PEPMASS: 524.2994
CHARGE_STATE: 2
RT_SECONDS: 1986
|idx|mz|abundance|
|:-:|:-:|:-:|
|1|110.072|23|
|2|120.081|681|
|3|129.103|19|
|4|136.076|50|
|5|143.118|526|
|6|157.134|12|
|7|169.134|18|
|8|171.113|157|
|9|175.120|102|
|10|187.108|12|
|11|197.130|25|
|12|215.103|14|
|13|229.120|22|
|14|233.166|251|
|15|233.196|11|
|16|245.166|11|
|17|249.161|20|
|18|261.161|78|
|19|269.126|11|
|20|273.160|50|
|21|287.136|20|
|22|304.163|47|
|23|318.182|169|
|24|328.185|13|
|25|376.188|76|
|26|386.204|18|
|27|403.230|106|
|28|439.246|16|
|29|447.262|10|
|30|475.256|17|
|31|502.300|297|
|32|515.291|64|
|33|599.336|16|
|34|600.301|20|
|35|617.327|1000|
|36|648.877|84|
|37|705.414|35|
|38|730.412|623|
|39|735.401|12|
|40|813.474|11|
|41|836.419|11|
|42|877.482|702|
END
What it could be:
1. GIFLDVVER 99%
Monoisotopic mass: 1046.5760 Da
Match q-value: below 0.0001
Protein match: Imidazole glycerol phosphate synthase subunit HisF (hisF, P62450)
Organism: Nitratidesulfovibrio vulgaris
Stretches of unproven order: G1-I2
Identified fragments:
immonium F: 120.081
a2: 143.118
b2: 171.113
y1: 175.120
DV-CO internal: 187.108
DV internal: 215.103
LD internal: 229.120
IF-CO internal: 233.166
IF internal: 261.161
y2-NH3: 287.136
y2: 304.163
b3: 318.182
LDV internal: 328.185
FLD internal: 376.188
y3-NH3: 386.204
y3: 403.230
y7++: 439.246
FLDV internal: 475.256
y4: 502.300
precursor-H2O++: 515.291
y5-NH3: 600.301
y5: 617.327
y6: 730.412
y7: 877.482

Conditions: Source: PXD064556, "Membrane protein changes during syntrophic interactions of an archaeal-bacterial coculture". Species in the dataset: Nitratidesulfovibrio vulgaris str. Hildenborough and Methanococcus maripaludis S2. Protease used: trypsin. Recorded with HCD fragmentation (instrument: Orbitrap Exploris 480).